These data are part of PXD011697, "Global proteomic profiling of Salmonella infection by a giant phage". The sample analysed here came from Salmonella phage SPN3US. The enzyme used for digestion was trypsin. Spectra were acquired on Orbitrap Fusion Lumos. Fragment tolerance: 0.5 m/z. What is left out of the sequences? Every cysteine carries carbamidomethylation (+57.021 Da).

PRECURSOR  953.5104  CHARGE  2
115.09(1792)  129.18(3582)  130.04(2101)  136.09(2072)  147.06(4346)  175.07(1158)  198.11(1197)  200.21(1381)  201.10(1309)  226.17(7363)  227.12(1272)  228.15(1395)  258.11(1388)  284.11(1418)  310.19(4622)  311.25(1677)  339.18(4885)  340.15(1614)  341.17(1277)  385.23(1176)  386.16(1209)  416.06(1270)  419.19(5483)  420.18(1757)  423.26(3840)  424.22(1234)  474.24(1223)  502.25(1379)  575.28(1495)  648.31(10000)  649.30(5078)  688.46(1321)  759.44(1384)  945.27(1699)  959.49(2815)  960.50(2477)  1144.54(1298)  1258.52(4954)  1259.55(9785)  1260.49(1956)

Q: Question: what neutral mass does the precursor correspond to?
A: Taking the proton mass 1.00728 off the m/z and then multiplying by 2 gives 1905.006 Da.

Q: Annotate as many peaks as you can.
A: y1 147.06; y2 310.19; y3 423.26; y5 648.31; y8^2 474.24; b3 419.19; b5 575.28; b6 688.46; b7 759.44; b9 959.49; b12 1258.52; a1 129.18; imm(Y) 136.09; b3 isotope 420.18; y3 isotope 424.22; y5 isotope 649.30

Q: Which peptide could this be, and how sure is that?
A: RFDGVLAAELADPQLYK
P(correct): 99%

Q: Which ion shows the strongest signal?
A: The m/z 648.31 peak is y5, meaning the last 5 residues (PQLYK), charge 1+.